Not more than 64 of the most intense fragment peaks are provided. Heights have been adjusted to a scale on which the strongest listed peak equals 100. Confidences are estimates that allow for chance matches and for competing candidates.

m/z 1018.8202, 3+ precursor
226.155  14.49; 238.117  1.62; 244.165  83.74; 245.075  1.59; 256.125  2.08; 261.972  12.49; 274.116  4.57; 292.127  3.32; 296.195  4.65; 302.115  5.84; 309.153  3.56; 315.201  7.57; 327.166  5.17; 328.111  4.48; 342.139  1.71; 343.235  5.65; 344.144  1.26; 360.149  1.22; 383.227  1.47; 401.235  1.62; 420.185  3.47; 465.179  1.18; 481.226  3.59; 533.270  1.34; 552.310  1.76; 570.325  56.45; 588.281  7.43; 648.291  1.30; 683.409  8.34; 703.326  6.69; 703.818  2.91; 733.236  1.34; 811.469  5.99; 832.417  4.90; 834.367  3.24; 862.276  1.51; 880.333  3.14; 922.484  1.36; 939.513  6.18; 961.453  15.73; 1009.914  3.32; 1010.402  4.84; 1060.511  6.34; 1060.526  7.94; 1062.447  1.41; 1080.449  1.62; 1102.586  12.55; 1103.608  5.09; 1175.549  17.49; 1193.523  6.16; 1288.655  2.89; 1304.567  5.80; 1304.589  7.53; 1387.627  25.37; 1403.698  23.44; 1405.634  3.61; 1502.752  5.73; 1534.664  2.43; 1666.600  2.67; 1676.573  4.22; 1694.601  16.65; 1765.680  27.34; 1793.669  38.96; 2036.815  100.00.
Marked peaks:
- y2, 244.17
- y3, 315.20
- y6, 570.33
- y7, 683.41
- y8, 811.47
- y9, 939.51
- y10, 1102.59
- y11, 1288.66
- y12, 1403.70
- y13, 1502.75
- y22^2, 1175.55
- b4, 401.24
- b6, 648.29
- b11, 1080.45
- b12, 1193.52
- y2-H2O, 226.16
- y6-H2O, 552.31
- y9-NH3, 922.48
- b3-H2O, 296.20
- b4-H2O, 383.23
- b11-H2O, 1062.45
- b16-H2O, 1534.66
- int. PGT-H2O, 238.12
- int. PGT, 256.13
- int. PGTA, 327.17
- int. GSNT, 360.15
- int. YQQ, 420.19
- int. YQQL, 533.27
Likeliest peptide: VTISC(+57.02)SGSSSNIGSNTVN(+0.98)WYQQLPGTAPK
Confidence: very strong
PTMs: carbamidomethylation on C5 and deamidation on N18; Theoretical neutral mass: 3053.4400 Da; Mass error: -0.4 ppm; Explained intensity: 44%; Backbone bonds with an ion: 15 of 28; Protein: Immunoglobulin lambda variable 1-44 (IGLV1-44, P01699); Protein positions: 37-65; Order taken from the database: V1-S4, C5-S6, S8-N11, G13-T16, P24-T26, P28-K29

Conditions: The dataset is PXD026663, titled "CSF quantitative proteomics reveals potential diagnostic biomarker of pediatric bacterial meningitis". The sample was taken from Homo sapiens. The proteins had been digested by trypsin. Source instrument: Q Exactive. Multiply charged fragments may be listed at their singly charged m/z, since the data were charge-deconvoluted.